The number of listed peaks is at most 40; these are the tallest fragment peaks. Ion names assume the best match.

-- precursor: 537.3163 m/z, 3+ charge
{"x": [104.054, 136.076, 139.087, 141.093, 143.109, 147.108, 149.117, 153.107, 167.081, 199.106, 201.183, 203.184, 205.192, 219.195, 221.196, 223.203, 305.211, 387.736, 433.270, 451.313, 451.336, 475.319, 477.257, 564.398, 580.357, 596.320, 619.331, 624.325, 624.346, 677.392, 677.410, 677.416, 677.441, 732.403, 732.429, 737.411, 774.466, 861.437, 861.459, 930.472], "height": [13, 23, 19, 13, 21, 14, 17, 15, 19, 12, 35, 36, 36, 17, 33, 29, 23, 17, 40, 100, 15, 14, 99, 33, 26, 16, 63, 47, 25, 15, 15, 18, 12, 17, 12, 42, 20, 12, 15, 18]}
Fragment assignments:
y1 +K[+304.2054] 451.313
y2 +E 580.357
y3 +P 677.416
y4 +P 774.466
y4²⁺ 387.736
b2 +[+304.2054]-GD 477.257
b3 +F 624.325
b4 +L 737.411
cleaved tag 305.211
Proposed sequence: [+304.2054]-GDFLVPPEK[+304.2054] [99%]
Monoisotopic mass: 1608.9337 Da | Precursor error: -4.1 ppm | Matched intensity: 37% | Cleavages seen: 7 of 8 | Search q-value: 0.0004 | Protein match: Phytanoyl-CoA dioxygenase domain-containing protein 1 (PHYHD1, A0ABI8AJ49) | Measured neutral mass: 1608.927 Da | Order taken from the database: G1-D2

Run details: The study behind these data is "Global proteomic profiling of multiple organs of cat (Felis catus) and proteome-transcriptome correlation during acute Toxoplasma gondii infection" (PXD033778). The sample analysed here came from Felis catus. Experimental condition: time: 7 days post-infection. Peptides were produced with trypsin as the protease. Source instrument: TripleTOF 5600.